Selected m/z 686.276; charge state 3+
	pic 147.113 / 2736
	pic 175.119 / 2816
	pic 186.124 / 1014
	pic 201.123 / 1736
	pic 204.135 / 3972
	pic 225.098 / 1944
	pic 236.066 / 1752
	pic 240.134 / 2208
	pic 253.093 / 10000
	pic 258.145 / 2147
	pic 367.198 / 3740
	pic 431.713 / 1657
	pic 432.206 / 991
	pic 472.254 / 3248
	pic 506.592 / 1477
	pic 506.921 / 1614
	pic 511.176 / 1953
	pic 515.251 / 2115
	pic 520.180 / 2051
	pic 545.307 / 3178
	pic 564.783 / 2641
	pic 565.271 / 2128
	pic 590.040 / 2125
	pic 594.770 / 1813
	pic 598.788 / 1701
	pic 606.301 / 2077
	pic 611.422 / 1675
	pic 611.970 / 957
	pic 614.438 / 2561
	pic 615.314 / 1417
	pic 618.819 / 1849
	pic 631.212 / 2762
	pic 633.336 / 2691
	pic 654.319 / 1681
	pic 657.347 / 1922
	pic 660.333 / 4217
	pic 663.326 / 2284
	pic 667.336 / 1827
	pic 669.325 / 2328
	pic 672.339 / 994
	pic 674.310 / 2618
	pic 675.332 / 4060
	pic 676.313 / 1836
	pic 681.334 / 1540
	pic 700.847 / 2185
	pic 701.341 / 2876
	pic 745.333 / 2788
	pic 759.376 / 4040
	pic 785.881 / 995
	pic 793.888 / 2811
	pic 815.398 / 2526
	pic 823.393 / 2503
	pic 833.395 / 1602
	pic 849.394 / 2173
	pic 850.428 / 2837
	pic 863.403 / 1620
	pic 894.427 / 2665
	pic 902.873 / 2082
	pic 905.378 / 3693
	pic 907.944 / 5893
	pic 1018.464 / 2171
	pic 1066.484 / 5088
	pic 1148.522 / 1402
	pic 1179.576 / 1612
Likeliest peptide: DHTSGDHC[Carbamidomethyl]ELC[Carbamidomethyl]ASGYYGK
Posterior probability: 90%
Modifications: carbamidomethylation on C8 and carbamidomethylation on C11 | Calculated mass: 2055.8051 Da | Cleavages seen: 7 of 17 | Organism: Mus musculus | Observed mass: 2055.806 Da
Ion assignments:
mz,ion
147.113,y1
186.124,y2-H2O
204.135,y2
225.098,a2
253.093,b2
367.198,y3
511.176,b9-H2O++
520.180,b9++
674.310,y6
902.873,y16++
905.378,y8
1018.464,y9

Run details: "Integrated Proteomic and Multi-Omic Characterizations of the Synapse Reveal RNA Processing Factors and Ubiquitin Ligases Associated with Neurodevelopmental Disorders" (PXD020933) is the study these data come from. Species in the dataset: Homo sapiens and Mus musculus. Sample details: strain: hiPSC-derived induced neurons; material: induced neurons; time: 3 weeks; extract: postsynaptic density fraction. Protein cleavage by trypsin. For these measurements the instrument was Q Exactive and fragmentation was done by HCD.